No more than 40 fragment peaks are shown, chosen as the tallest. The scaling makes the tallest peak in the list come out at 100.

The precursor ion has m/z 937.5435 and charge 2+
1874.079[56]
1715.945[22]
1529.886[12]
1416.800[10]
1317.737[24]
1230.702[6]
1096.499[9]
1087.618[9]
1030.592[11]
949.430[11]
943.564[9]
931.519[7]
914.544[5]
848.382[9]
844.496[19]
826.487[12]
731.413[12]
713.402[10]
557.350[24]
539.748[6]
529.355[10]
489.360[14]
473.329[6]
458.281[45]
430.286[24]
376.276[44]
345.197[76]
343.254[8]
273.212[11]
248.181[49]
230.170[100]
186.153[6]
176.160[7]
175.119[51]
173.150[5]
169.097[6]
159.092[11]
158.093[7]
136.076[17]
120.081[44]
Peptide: (+229.16)-DLVSSLVSGLLTIGDR (99%)
Mods: a TMT 6/10/11-plex tag on the N-terminus | Theoretical neutral mass: 1873.0723 Da | Residues the ladder does not order: L10-D15
Matched peaks:
y1	175.12
y9	931.52
y12	1230.70
y13	1317.74
y14	1416.80
y15	1529.89
b1	345.20
b2	458.28
b3	557.35
b5	731.41
b6	844.50
b7	943.56
b8	1030.59
b9	1087.62
y1-NH3	158.09
b5-H2O	713.40
b6-H2O	826.49
a2	430.29
a3	529.36
parent	1874.08
intact tag	230.17

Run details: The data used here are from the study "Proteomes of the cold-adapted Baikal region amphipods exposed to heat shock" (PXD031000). Sample conditions: organism: Eulimnogammarus verrucosus; material: whole body; mixed conditions: heat shock (24.6 °C, 24 h), control 6 °C before and after exposition, pooled reference. The proteins had been digested by trypsin. Spectra were acquired on Q Exactive. The software merged each recognised isotope cluster into one peak at charge 1.